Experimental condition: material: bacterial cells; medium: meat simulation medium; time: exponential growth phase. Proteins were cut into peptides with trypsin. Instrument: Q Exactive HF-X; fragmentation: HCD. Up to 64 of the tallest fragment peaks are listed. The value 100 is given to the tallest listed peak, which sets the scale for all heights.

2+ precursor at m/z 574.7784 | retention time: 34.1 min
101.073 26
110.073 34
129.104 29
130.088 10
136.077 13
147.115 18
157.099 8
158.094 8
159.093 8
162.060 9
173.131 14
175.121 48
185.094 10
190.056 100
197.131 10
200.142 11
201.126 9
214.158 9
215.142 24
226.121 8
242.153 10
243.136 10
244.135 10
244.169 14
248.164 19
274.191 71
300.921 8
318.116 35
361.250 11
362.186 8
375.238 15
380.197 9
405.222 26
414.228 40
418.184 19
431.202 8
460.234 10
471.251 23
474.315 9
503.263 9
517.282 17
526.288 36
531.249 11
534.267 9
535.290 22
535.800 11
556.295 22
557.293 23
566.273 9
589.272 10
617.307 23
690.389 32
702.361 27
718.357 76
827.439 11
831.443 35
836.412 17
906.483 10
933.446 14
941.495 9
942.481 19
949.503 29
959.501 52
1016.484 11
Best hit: [Acetyl]-M[Oxidation]QLTNNDVR
Conf.: high
Elemental formula: C45H77N15O18S; Error: +11.4 ppm; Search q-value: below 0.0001; Protein match: Phosphatase PAP2 family protein (KII88_02750, A0AB35FXY4); Residues: 1-9; Observed mass: 1147.542 Da
What each peak is: imm Q (101.073), y1-NH3 (158.094), a1 (162.060), y1 (175.121), b1 (190.056), internal-LT-H2O (197.131), internal-QL-CO (214.158), internal-LT (215.142), internal-QL (242.153), y2 (274.191), b2 (318.116), b3 (431.202), y8-H2O²⁺ (471.251), y4 (503.263), y5 (617.307), y6 (718.357), y7 (831.443), y8-H2O (941.495), y8-NH3 (942.481), y8 (959.501)